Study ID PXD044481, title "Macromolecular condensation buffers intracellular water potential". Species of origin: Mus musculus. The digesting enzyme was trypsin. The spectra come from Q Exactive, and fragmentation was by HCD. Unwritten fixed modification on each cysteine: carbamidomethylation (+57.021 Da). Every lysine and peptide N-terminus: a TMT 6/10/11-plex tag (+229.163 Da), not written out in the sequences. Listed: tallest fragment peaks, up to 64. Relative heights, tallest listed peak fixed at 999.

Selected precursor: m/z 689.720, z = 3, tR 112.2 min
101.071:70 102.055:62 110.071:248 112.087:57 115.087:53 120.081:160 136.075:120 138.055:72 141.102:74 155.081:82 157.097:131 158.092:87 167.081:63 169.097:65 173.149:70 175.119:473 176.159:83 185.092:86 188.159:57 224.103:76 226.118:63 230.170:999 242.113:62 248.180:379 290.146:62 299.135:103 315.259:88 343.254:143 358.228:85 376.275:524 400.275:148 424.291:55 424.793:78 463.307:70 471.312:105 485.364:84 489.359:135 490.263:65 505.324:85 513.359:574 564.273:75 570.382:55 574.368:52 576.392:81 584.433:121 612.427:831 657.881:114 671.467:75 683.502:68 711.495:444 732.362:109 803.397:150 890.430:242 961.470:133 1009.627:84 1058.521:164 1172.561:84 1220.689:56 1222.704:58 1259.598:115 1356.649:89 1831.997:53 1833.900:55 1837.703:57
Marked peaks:
ion	m/z
y1	175.119
y2	290.146
y4	490.263
y6	732.362
y7	803.397
y8	890.430
y9	961.470
y10	1058.521
y12	1172.561
y13	1259.598
y14	1356.649
b1	343.254
b2	400.275
b3	513.359
b4	612.427
b5	711.495
b9	1009.627
y1-NH3	158.092
a1	315.259
a3	485.364
a4	584.433
a5	683.502
PA-CO internal	141.102
GP internal	155.081
PS-CO internal	157.097
PS-H2O internal	167.081
PA internal	169.097
PS internal	185.092
PSG-H2O internal	224.103
GPA internal	226.118
PSG internal	242.113
PSGG internal	299.135
imm Q	101.071
imm R-NH3	112.087
whole tag	230.170
Likeliest peptide: LGLVVPSGGPASANQSIDR
Confidence: 0.99
Next best: none close
Chemical formula: C86[13C]4H152N25[15N]O29
Explained intensity: 66%
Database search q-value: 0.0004
Protein match: Zinc finger and BTB domain containing 21 (Zbtb21, E9Q444)
Protein positions: 341-359
Taxon: Mus musculus
Precursor neutral mass: 2066.138 Da